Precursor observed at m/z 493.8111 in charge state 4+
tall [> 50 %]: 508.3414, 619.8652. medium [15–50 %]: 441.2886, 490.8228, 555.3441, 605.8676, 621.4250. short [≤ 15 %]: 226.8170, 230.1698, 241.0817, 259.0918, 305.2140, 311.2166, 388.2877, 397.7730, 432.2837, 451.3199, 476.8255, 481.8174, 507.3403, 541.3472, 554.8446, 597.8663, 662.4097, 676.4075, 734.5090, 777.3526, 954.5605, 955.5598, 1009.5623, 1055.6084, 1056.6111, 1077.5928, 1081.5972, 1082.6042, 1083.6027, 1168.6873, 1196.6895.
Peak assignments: {"y1 +K[TMTpro]": 451.32, "y2 +G": 508.34, "y3 +L": 621.43, "y3(2+)": 311.22, "y4 +I": 734.51, "y5(2+) +E": 432.28, "b2(2+) +[TMTpro]-GK[TMTpro]": 397.77, "b3(2+) +S": 441.29, "b4(2+) +V": 490.82, "b5(2+) +E": 555.34, "b6(2+) +E": 619.87, "b7(2+) +I": 676.41, "b4-18(2+)": 481.82, "internal EE-18": 241.08, "internal EE": 259.09, "whole tag": 305.21}
Proposed sequence: [TMTpro]-GK[TMTpro]SVEEILGK[TMTpro] 99%
Mods: a TMTpro tag on the N-terminus, a TMTpro tag on K2 and a TMTpro tag on K10
Elemental formula: C70[13C]21H157N15[15N]6O25
Precursor error: -1.7 ppm
Matched intensity: 79%
Bond coverage: 8 of 9
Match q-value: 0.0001

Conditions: Peptides were produced with trypsin as the protease. Spectra from Orbitrap Fusion Lumos.